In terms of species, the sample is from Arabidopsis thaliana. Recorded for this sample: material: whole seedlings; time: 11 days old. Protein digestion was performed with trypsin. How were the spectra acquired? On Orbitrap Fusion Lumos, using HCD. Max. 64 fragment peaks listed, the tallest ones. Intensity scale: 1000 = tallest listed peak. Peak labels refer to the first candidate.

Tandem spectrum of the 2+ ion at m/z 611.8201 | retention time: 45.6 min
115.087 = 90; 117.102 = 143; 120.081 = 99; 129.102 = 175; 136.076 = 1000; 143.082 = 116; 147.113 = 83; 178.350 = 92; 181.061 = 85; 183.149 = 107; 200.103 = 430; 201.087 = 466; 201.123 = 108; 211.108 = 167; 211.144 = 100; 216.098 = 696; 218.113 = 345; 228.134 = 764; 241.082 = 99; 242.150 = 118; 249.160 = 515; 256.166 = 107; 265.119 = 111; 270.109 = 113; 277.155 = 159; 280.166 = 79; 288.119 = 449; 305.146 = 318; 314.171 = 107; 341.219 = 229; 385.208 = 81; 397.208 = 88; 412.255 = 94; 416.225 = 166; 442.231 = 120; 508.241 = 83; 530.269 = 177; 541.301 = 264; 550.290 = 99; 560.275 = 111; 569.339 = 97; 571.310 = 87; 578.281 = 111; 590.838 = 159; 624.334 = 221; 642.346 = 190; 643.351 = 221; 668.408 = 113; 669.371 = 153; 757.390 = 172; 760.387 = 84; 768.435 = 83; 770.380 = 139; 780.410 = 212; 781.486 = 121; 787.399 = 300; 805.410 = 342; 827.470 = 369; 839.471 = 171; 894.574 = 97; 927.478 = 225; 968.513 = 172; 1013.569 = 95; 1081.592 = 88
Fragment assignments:
m/z 218.113: y2 +QA
m/z 305.146: y3 +S
m/z 228.134: b2 +VQ
m/z 341.219: b3 +L
m/z 412.255: b4 +A
m/z 541.301: b5 +E
m/z 642.346: b6 +T
m/z 805.410: b7 +Y
m/z 200.103: y2-H2O
m/z 201.087: y2-NH3
m/z 288.119: y3-NH3
m/z 211.108: b2-NH3
m/z 624.334: b6-H2O
m/z 787.399: b7-H2O
m/z 201.123: int. LS
m/z 216.098: int. SQ
m/z 242.150: int. QL
m/z 249.160: int. YL-CO
m/z 265.119: int. TY
m/z 277.155: int. YL
m/z 314.171: int. LAE
m/z 442.231: int. QLAE
m/z 136.076: Imm-Y
Peptide: VQLAETYLSQA (confidence 99%)
PTMs: none
Calculated mass: 1221.6241 Da
Share of listed intensity explained: 59%
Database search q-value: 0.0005
Cleavage: one end was not made by the enzyme
Order not shown by the fragments: V1-Q2, Q10-A11